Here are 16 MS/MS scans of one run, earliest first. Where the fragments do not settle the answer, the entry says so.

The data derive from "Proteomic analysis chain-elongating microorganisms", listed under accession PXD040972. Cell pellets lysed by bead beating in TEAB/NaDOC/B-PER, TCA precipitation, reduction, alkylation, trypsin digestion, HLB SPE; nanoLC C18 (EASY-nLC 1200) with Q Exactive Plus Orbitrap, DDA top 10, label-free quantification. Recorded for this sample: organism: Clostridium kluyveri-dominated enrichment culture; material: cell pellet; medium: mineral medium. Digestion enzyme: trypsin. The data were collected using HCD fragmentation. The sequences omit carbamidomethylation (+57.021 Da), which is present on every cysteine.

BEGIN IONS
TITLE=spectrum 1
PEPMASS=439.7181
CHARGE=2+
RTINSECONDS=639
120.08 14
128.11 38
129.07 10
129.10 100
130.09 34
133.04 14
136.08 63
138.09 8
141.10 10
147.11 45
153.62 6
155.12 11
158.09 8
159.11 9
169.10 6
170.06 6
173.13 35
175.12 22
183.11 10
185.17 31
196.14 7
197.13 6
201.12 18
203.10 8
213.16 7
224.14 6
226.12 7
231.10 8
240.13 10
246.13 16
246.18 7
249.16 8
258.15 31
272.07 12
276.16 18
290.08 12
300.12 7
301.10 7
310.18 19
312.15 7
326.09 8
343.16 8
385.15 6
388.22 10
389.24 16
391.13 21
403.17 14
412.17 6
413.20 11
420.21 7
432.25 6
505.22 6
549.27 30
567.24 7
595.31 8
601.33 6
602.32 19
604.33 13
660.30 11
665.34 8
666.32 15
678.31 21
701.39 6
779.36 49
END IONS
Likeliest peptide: VTECIEK
Assignment confidence: 0.98
Marked peaks: 129.10: y1-H2O; 130.09: y1-NH3; 133.04: imm(C(cam)); 147.11: y1; 173.13: a2; 183.11: b2-H2O; 201.12: b2; 258.15: y2-H2O; 276.16: y2; 312.15: b3-H2O; 385.15: internal ECI-H2O; 389.24: y3; 391.13: internal TEC; 403.17: internal ECI; 549.27: y4; 660.30: y5-H2O; 678.31: y5; 779.36: y6

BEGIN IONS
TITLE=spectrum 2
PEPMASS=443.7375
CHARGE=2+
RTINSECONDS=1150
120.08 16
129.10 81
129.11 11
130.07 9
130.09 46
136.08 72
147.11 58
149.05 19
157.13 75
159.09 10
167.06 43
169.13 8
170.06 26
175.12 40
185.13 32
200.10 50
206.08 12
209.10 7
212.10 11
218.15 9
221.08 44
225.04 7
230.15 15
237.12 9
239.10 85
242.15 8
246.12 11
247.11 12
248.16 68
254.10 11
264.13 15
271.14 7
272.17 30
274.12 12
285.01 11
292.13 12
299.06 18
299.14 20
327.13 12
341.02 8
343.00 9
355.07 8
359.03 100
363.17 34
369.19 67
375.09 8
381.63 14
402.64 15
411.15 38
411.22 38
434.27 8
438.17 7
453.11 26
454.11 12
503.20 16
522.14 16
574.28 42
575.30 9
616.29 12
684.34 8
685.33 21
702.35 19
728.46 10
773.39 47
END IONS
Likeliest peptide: IAQYYTK
Assignment confidence: 0.95
Marked peaks: 129.10: y1-H2O; 130.09: y1-NH3; 136.08: imm(Y); 147.11: y1; 157.13: a2; 185.13: b2; 230.15: y2-H2O; 248.16: y2; 363.17: internal AQY; 411.22: y3; 684.34: y5-H2O; 685.33: y5-NH3; 702.35: y5; 773.39: y6

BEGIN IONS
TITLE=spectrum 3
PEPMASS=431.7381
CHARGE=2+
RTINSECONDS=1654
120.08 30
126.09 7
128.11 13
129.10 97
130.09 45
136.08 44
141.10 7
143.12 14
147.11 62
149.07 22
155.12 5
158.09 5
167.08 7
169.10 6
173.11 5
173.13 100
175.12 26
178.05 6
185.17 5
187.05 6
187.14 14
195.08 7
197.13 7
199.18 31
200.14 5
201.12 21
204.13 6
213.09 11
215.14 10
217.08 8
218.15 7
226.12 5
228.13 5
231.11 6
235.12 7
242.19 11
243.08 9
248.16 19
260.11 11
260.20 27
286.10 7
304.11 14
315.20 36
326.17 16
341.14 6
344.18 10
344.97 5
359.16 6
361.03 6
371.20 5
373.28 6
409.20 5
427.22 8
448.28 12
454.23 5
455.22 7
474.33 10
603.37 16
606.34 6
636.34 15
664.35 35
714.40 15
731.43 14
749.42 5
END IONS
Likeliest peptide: MQELITK
Assignment confidence: 0.85
Marked peaks: 129.10: y1-H2O; 130.09: y1-NH3; 147.11: y1; 243.08: b2-NH3; 248.16: y2; 260.11: b2; 474.33: y4; 603.37: y5; 714.40: y6-NH3; 731.43: y6

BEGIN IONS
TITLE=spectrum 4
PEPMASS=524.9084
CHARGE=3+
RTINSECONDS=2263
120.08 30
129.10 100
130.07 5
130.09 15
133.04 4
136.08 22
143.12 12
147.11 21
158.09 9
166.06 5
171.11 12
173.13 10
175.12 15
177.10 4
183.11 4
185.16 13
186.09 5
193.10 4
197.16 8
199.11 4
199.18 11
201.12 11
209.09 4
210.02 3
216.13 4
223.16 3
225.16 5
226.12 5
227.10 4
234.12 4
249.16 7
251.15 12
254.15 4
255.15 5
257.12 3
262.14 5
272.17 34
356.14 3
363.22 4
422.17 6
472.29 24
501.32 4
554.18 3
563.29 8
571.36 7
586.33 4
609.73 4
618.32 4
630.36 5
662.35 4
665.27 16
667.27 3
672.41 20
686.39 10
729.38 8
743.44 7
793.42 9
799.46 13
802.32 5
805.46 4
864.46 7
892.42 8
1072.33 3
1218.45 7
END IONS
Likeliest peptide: KLIGDDEHGWCDK
Assignment confidence: 0.90
Marked peaks: 129.10: y1-H2O; 130.09: y1-NH3; 133.04: imm(C(cam)); 147.11: y1; 225.16: b2-NH3; 262.14: y2; 422.17: y3; 609.73: y10^2; 665.27: y5; 1218.45: y10

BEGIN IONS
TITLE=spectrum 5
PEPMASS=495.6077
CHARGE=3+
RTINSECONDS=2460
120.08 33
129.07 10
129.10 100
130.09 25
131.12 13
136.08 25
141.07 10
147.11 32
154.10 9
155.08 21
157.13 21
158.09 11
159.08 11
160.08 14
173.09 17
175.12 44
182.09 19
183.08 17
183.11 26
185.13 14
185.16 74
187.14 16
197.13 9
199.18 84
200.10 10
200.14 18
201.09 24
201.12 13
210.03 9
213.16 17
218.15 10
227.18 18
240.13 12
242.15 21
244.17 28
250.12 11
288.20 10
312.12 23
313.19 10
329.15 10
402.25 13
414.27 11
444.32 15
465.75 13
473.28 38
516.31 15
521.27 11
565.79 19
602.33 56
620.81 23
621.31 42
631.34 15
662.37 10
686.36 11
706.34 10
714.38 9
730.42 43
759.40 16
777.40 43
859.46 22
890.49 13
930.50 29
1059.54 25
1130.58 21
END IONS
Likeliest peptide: ILQAEAEKEANIR
Assignment confidence: 0.99
Marked peaks: 158.09: y1-NH3; 175.12: y1; 199.18: a2; 227.18: b2; 288.20: y2; 313.19: internal LQA; 329.15: internal QAE; 402.25: y3; 465.75: y8^2; 473.28: y4; 521.27: y9-H2O^2; 565.79: y10^2; 602.33: y5; 620.81: y11-H2O^2; 621.31: y11-NH3^2; 686.36: y12^2; 730.42: y6; 859.46: y7; 930.50: y8; 1059.54: y9; 1130.58: y10

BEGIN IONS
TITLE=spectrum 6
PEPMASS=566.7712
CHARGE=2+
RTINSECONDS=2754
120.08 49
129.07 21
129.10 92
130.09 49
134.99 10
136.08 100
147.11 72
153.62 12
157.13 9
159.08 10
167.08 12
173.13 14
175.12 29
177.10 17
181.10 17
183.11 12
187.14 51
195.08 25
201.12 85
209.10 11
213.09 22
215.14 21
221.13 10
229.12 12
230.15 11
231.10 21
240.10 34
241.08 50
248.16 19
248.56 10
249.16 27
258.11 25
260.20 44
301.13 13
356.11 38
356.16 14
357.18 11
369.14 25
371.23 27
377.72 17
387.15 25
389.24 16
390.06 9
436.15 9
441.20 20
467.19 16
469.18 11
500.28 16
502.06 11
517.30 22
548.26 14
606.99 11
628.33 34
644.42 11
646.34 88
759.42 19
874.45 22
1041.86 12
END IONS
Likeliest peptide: EEDIEQELK
Assignment confidence: 0.99
Marked peaks: 129.10: y1-H2O; 130.09: y1-NH3; 147.11: y1; 231.10: a2; 241.08: b2-H2O; 260.20: y2; 356.11: b3-H2O; 369.14: internal EQE-H2O; 371.23: y3-H2O; 387.15: internal EQE; 389.24: y3; 500.28: y4-NH3; 517.30: y4; 628.33: y5-H2O; 646.34: y5; 759.42: y6; 874.45: y7

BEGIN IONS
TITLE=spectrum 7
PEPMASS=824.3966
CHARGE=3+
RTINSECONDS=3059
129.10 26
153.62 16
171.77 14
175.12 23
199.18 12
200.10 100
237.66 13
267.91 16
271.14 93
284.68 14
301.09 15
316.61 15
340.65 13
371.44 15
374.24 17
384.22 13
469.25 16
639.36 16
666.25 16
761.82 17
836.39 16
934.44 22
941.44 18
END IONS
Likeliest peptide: no peptide assigned

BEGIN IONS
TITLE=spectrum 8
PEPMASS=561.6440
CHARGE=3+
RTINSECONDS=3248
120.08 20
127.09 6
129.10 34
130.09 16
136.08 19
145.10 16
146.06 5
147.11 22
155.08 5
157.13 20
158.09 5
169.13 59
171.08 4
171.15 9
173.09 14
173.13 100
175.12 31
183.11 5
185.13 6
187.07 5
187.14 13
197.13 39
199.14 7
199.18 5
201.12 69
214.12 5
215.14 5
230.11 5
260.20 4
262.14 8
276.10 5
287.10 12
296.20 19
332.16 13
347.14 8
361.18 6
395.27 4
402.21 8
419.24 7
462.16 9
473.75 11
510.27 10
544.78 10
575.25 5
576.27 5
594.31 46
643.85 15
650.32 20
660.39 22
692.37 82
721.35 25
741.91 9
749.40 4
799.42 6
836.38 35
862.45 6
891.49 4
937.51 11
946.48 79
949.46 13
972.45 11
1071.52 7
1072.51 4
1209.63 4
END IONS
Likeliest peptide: SLVPVVVEQTNRGER
Assignment confidence: 0.99
Marked peaks: 158.09: y1-NH3; 173.13: a2; 175.12: y1; 183.11: b2-H2O; 201.12: b2; 296.20: internal VPV; 361.18: y3; 395.27: internal VPVV; 544.78: y9^2; 594.31: y10^2; 643.85: y11^2; 692.37: y12^2; 741.91: y13^2; 972.45: y8-NH3; 1071.52: y9-NH3

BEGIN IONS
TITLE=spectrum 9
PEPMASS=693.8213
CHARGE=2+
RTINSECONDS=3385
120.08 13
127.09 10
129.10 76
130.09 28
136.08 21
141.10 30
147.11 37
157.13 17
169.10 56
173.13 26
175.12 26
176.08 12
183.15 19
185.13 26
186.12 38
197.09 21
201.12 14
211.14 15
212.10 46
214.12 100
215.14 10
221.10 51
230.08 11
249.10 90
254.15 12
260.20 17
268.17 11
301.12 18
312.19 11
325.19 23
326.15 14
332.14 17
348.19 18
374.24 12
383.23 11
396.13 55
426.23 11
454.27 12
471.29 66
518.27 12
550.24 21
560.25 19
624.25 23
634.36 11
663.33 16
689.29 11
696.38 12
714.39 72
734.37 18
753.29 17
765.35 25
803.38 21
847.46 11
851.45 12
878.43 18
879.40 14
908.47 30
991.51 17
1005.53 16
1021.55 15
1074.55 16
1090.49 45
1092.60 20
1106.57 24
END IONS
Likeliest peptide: [Gln->pyro-Glu]-QHM[Oxidation]LDEYPNLK
Assignment confidence: 0.99
Marked peaks: 129.10: y1-H2O; 130.09: y1-NH3; 136.08: imm(Y); 147.11: y1; 221.10: a2; 249.10: b2; 260.20: y2; 325.19: internal PNL; 332.14: b3-CH4SO; 374.24: y3; 396.13: b3; 454.27: y4-NH3; 471.29: y4; 560.25: b5-CH4SO; 624.25: b5; 634.36: y5; 689.29: b6-CH4SO; 753.29: b6; 878.43: y7; 991.51: y8; 1074.55: y9-CH4SO

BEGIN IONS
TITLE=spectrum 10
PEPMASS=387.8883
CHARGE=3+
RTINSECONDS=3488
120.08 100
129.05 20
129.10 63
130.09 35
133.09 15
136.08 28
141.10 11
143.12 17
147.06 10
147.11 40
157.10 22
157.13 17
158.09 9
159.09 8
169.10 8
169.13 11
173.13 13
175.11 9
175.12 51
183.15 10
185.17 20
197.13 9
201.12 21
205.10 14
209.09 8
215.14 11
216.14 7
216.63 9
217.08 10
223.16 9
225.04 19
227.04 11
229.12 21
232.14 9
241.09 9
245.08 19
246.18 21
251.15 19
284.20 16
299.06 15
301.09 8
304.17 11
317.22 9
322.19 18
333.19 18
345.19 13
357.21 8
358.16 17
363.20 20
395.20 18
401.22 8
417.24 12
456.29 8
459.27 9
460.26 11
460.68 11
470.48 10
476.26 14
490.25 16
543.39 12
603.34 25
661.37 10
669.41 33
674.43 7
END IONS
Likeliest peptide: SKFPVLDEVK
Assignment confidence: 0.95
Marked peaks: 120.08: imm(F); 129.10: y1-H2O; 130.09: y1-NH3; 147.11: y1; 216.14: b2; 246.18: y2; 345.19: b3-H2O; 357.21: y3-H2O; 358.16: internal LDE; 363.20: b3; 460.26: b4; 490.25: y4; 603.34: y5

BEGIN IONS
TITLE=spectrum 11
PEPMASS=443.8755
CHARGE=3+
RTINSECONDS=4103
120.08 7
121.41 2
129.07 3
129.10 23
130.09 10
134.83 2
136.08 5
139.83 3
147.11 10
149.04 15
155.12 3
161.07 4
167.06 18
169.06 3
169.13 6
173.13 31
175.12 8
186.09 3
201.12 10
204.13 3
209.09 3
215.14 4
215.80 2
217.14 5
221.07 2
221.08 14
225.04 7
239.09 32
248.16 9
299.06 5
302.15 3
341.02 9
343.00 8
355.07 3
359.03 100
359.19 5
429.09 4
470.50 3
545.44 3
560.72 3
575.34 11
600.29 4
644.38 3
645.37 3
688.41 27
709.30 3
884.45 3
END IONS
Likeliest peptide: unassigned

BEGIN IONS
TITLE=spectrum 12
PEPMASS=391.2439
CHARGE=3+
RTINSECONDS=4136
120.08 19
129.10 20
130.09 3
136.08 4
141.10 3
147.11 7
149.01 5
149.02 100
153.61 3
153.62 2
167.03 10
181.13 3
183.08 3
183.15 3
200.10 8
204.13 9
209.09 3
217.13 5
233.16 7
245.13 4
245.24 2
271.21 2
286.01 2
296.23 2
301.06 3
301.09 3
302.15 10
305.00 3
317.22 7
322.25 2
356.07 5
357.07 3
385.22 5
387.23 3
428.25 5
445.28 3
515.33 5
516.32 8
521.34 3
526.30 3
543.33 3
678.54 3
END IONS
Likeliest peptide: KIPFGIAQIGK
Assignment confidence: 0.95
Marked peaks: 120.08: imm(F); 129.10: y1-H2O; 130.09: y1-NH3; 147.11: y1; 204.13: y2; 302.15: internal PFG; 317.22: y3; 428.25: b8^2; 445.28: y4; 515.33: a5; 516.32: y5; 526.30: b5-NH3; 543.33: b5

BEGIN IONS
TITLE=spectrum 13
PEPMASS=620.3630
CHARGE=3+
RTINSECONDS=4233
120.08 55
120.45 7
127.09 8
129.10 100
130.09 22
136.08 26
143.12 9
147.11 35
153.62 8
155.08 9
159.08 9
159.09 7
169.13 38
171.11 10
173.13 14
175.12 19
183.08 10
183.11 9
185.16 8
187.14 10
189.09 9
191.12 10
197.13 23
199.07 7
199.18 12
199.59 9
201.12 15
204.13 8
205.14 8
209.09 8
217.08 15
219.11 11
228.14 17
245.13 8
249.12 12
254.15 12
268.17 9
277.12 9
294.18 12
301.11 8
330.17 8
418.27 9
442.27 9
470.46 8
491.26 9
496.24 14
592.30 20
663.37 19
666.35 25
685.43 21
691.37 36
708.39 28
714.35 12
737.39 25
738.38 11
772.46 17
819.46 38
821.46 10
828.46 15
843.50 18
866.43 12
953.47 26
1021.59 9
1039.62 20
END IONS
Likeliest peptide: no reliable match

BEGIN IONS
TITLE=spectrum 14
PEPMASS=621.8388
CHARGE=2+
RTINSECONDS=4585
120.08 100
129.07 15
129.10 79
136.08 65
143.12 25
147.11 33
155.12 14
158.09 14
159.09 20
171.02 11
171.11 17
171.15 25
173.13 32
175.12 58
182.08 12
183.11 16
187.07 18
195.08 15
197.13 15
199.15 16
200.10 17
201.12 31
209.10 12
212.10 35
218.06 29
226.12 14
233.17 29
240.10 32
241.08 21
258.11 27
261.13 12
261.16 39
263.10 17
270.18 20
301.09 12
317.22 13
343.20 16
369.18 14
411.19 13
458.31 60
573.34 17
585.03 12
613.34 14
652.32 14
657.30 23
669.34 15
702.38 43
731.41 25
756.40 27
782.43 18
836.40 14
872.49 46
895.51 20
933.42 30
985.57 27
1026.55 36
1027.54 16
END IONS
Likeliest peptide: QEIGIEDGLIR
Assignment confidence: 0.95
Marked peaks: 158.09: y1-NH3; 175.12: y1; 240.10: b2-H2O; 241.08: b2-NH3; 258.11: b2; 343.20: a3; 411.19: b4-NH3; 458.31: y4; 573.34: y5; 702.38: y6; 872.49: y8; 985.57: y9

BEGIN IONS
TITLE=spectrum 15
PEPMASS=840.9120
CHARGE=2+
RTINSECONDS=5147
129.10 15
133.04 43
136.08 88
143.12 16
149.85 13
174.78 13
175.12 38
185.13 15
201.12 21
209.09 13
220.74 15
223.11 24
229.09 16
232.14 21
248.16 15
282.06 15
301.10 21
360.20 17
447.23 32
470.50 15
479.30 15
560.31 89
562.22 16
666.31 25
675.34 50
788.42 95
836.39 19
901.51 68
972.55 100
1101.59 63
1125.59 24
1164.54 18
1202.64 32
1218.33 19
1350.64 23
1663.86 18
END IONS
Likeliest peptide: YSNNTEALLDLSQGR
Assignment confidence: 0.99
Marked peaks: 136.08: imm(Y); 175.12: y1; 185.13: internal AL; 201.12: internal LS; 223.11: a2; 229.09: internal NN; 232.14: y2; 360.20: y3; 447.23: y4; 560.31: y5; 675.34: y6; 788.42: y7; 901.51: y8; 972.55: y9; 1101.59: y10; 1202.64: y11

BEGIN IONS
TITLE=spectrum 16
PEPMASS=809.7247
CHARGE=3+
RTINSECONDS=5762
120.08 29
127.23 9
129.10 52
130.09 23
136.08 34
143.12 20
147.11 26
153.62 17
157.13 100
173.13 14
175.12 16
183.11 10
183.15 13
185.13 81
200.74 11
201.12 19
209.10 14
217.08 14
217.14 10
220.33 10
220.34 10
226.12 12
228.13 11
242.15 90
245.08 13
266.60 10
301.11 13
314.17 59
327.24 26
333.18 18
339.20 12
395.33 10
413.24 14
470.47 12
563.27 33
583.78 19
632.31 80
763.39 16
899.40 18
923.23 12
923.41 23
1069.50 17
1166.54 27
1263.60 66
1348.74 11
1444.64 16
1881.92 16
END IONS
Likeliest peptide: AIEVLQDSKYDELCSITEGEK
Assignment confidence: 0.90
Marked peaks: 129.10: y1-H2O; 130.09: y1-NH3; 136.08: imm(Y); 147.11: y1; 157.13: a2; 185.13: b2; 314.17: b3; 333.18: y3; 413.24: b4; 563.27: y5; 763.39: y7; 923.41: y8
Likely interfering peptide: ALGLPPGIAACSFSEK (2+, m/z 809.42): 242.15: b3; 899.40: y8; 1069.50: y10; 1166.54: y11; 1263.60: y12